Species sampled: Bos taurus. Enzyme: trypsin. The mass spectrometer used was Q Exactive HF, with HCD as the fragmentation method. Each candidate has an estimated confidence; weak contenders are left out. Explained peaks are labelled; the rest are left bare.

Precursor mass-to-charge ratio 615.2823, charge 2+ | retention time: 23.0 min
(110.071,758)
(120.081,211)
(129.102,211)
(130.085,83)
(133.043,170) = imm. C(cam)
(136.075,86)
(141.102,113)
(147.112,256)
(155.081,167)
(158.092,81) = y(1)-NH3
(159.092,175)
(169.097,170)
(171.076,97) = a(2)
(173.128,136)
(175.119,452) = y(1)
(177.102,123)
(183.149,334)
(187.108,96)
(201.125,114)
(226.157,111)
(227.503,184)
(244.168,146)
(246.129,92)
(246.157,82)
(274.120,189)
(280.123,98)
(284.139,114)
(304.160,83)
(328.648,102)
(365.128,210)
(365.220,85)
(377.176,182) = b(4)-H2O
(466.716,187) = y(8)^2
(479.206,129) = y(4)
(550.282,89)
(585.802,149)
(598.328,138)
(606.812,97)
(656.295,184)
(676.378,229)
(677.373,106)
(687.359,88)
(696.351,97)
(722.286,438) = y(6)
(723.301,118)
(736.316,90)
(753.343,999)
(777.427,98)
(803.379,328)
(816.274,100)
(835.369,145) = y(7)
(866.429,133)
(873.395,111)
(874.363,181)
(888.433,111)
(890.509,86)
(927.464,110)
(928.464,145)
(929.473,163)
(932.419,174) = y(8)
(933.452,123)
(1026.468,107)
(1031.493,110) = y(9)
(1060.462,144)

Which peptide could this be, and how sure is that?
[Gln->pyro-Glu]-QSVPINESC[Carbamidomethyl]GR
ID confidence: 0.99
Close rivals: none close
Likely interfering peptide: GFC[Carbamidomethyl]LPPHC[Carbamidomethyl]SR [z=2] - b(3) (365.128); y(5) (656.295); y(6) (753.343); y(7) (866.429)